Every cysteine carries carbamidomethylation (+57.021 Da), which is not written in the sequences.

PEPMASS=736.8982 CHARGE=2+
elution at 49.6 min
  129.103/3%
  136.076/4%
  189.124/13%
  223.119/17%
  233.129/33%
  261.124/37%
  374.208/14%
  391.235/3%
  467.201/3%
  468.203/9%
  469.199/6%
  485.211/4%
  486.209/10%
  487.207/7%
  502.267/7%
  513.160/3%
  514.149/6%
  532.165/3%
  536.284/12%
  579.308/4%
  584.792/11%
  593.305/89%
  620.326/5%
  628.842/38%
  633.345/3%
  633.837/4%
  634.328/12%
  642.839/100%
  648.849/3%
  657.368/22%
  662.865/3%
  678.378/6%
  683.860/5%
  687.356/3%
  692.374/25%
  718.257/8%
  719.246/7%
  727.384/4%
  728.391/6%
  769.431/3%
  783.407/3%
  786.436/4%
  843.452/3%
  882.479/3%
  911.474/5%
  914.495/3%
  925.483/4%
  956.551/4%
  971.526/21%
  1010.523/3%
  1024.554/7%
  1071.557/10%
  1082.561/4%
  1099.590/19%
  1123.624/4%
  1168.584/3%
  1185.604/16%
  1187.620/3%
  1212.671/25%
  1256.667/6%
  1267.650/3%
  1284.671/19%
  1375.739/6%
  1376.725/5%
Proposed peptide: PYLQGQRLDNVVA [near certain, 99%]
Monoisotopic mass: 1471.7783 Da
Precursor mass error: +2.4 ppm
Share of listed intensity explained: 68%
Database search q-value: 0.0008
Source protein: Neuroendocrine protein 7B2 (SCG5, P05408)
Protein's organism: Homo sapiens
Observed mass: 1471.782 Da
Peak identities:
  129.103/3% n/a
  136.076/4% imm Y
  189.124/13% y2
  223.119/17% n/a
  233.129/33% a2
  261.124/37% b2
  374.208/14% b3
  391.235/3% n/a
  467.201/3% n/a
  468.203/9% n/a
  469.199/6% n/a
  485.211/4% n/a
  486.209/10% n/a
  487.207/7% n/a
  502.267/7% b4
  513.160/3% n/a
  514.149/6% n/a
  532.165/3% n/a
  536.284/12% b9++
  579.308/4% n/a
  584.792/11% b10-NH3++
  593.305/89% b10++
  620.326/5% n/a
  628.842/38% n/a
  633.345/3% n/a
  633.837/4% b11-H2O++
  634.328/12% b11-NH3++
  642.839/100% b11++
  648.849/3% n/a
  657.368/22% n/a
  662.865/3% n/a
  678.378/6% n/a
  683.860/5% b12-NH3++
  687.356/3% n/a
  692.374/25% b12++
  718.257/8% n/a
  719.246/7% n/a
  727.384/4% n/a
  728.391/6% precursor-NH3++
  769.431/3% n/a
  783.407/3% n/a
  786.436/4% n/a
  843.452/3% b7
  882.479/3% n/a
  911.474/5% n/a
  914.495/3% n/a
  925.483/4% n/a
  956.551/4% n/a
  971.526/21% y9
  1010.523/3% n/a
  1024.554/7% n/a
  1071.557/10% b9
  1082.561/4% y10-NH3
  1099.590/19% y10
  1123.624/4% n/a
  1168.584/3% b10-NH3
  1185.604/16% b10
  1187.620/3% n/a
  1212.671/25% y11
  1256.667/6% n/a
  1267.650/3% b11-NH3
  1284.671/19% b11
  1375.739/6% y12
  1376.725/5% n/a

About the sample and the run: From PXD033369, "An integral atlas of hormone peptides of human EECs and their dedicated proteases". The sample derives from Homo sapiens. Experimental condition: genotype: wild type. The peptides were not produced by a protease digestion step. The mass spectrometer was Orbitrap Exploris 480.